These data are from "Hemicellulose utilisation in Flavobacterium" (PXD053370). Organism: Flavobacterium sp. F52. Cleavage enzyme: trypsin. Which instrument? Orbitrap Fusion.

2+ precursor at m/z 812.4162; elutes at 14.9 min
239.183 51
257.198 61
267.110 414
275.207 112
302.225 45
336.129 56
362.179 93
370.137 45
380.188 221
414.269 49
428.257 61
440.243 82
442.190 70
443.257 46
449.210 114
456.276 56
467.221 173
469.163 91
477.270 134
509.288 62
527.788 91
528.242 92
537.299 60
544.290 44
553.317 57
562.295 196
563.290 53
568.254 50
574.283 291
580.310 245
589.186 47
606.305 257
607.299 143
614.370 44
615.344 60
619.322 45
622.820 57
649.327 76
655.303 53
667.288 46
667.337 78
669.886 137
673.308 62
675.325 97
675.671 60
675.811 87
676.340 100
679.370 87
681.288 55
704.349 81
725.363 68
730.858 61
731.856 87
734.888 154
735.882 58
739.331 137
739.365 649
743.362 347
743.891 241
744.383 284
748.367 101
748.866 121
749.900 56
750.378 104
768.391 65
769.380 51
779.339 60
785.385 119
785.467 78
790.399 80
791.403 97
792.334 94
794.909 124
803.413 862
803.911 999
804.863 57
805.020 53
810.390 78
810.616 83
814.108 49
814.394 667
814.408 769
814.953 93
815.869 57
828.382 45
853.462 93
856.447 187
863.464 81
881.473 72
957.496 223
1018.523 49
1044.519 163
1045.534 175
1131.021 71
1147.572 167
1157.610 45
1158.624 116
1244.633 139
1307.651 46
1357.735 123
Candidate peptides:
1. HELSLSTIHESDKK (confidence 99%)
Formula: C69H114N20O25 | Calculated monoisotopic mass: 1622.8264 Da | Mass error: -5.3 ppm | Share of listed intensity explained: 56% | Cleavages seen: 12 of 13 | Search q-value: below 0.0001 | Observed mass: 1622.818 Da
Peak identities: {"y2": 275.207, "y4": 477.270, "y5": 606.305, "y6": 743.362, "y7": 856.447, "y8": 957.496, "y9": 1044.519, "y10": 1157.610, "y11": 1244.633, "y11^2": 622.820, "y12": 1357.735, "y12^2": 679.370, "y13^2": 743.891, "b2": 267.110, "b3": 380.188, "b4": 467.221, "b5": 580.310, "b6": 667.337, "b7": 768.391, "b8": 881.473, "b9": 1018.523, "b10": 1147.572, "b10^2": 574.283, "b12^2": 675.325, "b13^2": 739.365, "y2-18": 257.198, "y6-18": 725.363, "y13-18^2": 734.888, "b3-18": 362.179, "b4-18": 449.210, "b5-18": 562.295, "b6-18": 649.327, "b7-18": 750.378, "b8-18": 863.464, "b13-17^2": 730.858, "parent-18^2": 803.413, "parent-17^2": 803.911, "internal-HESD": 469.163}